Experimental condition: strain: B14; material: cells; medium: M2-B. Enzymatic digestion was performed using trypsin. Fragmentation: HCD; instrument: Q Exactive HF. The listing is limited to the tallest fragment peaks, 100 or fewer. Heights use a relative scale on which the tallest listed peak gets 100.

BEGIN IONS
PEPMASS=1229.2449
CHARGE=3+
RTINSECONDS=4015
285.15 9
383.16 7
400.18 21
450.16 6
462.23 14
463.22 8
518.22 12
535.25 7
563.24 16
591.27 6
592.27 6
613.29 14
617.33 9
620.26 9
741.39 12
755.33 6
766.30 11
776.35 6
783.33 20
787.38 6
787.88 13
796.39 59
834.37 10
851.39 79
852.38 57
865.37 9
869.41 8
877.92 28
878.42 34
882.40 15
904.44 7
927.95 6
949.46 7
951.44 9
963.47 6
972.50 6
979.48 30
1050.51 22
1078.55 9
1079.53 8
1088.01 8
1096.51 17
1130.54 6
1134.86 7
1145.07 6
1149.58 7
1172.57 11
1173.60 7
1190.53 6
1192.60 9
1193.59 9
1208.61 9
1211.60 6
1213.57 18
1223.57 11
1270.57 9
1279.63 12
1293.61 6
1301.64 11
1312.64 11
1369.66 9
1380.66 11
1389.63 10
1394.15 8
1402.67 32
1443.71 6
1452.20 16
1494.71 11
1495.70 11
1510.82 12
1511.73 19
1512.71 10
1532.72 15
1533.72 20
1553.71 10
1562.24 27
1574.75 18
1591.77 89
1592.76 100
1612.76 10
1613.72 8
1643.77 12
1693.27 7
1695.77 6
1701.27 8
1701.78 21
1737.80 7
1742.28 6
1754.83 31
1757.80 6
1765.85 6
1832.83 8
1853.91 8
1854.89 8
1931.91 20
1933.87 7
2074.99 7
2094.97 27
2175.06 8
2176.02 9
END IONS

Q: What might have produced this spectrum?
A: GNIDYGYVSDADKITGYVYPNTSNVKPYESGNGK 99%

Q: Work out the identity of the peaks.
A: 1592.76 (y15+i), 1591.77 (y15), 851.39 (y8), 796.39 (y15^2), 878.42 (y16^2+i), 1402.67 (y26^2), 1754.83 (y16), 979.48 (y9), 877.92 (y16^2), 2094.97 (b19), 1562.24 (y29^2), 400.18 (b4), 1701.78 (y31^2+i), 783.33 (b7), 1931.91 (b18), 1533.72 (y28^2), 1574.75 (y15-NH3), 1096.51 (b20^2), 1452.20 (y27^2), 563.24 (b5), 882.40 (b8), 613.29 (internal PNTSNV), 462.23 (y5), 787.88 (y15-NH3^2), 1279.63 (y12), 1643.77 (y30^2), 1494.71 (y14), 1380.66 (y13), 766.30 (b7-NH3), 1223.57 (precursor-NH3^3), 1301.64 (y24^2), 834.37 (y8-NH3), 1553.71 (y29-NH3^2), 1612.76 (b15), 1208.61 (y22^2), 620.26 (b6), 865.37 (b8-NH3), 285.15 (b3), 1193.59 (y11+i), 1078.55 (y10), 1192.60 (y11), 869.41 (y16-NH3^2), 1394.15 (y26-NH3^2), 1701.27 (y31^2), 2175.06 (y20), 1832.83 (b17), 1853.91 (y17), 1088.01 (y20^2), 535.25 (a5), 383.16 (b4-NH3), 1737.80 (y16-NH3), 591.27 (y6), 755.33 (a7), 787.38 (y15-H2O^2)